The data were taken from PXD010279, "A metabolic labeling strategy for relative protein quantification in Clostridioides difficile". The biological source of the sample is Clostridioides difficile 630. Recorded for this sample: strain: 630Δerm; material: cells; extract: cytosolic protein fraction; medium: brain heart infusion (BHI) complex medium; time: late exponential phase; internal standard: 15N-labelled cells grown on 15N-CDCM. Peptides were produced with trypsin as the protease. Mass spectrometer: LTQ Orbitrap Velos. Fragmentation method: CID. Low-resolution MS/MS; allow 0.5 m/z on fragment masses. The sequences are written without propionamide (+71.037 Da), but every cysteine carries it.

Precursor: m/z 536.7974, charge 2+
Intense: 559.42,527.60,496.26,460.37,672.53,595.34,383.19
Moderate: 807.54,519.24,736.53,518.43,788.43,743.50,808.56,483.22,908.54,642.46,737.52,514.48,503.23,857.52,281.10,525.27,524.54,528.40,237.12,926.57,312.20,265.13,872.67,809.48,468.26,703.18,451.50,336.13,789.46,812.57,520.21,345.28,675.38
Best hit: EAEALVDVVK (99%)
Modifications: none; Theoretical neutral mass: 1071.5812 Da; Mass error: -0.9 ppm; Matched intensity: 57%; Backbone bonds with an ion: 7 of 9; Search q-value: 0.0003; Protein: L,D-TPase catalytic domain-containing protein (CD630_29630, Q184F4); Position in protein: 315-324; Protein's organism: Clostridioides difficile; Neutral mass: 1071.580 Da; Stretches of unproven order: E1-A2
Fragment ions: 312.20 is b3-H2O, 345.28 is y3, 383.19 is b4-H2O, 460.37 is y4, 496.26 is b5-H2O, 527.60 is p-H2O++, 559.42 is y5, 595.34 is b6-H2O, 672.53 is y6, 743.50 is y7, 872.67 is y8, 908.54 is b9-H2O, 926.57 is b9